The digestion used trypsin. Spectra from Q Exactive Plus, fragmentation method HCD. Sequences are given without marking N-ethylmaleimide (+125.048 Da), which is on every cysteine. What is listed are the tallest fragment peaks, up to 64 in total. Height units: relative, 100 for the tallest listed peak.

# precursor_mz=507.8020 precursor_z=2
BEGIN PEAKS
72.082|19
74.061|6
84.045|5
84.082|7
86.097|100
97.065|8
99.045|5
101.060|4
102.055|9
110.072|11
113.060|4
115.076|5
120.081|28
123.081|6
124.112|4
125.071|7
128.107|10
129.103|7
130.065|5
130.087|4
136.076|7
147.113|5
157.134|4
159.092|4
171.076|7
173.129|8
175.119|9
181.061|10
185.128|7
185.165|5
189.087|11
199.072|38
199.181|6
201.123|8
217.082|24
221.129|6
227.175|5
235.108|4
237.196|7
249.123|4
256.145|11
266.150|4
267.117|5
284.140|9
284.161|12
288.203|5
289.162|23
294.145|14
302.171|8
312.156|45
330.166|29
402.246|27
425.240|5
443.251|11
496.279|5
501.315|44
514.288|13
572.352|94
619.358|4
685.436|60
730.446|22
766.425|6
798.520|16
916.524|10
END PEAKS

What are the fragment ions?
175.119	y_1
402.246	y_4
572.352	y_6
685.436	y_7
201.123	b_2
330.166	b_3
443.251	b_4
312.156	b_3-H2O
425.240	b_4-H2O
173.129	a_2
302.171	a_3
189.087	int. SE-CO
199.072	int. SE-H2O
199.181	int. LL-CO
217.082	int. SE
227.175	int. LL
84.045	imm(E-H2O)
86.097	imm(L/I)
102.055	imm(E)

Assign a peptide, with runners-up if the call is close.
ISELLGGLGR
Assignment confidence: 95%
Alternatives: -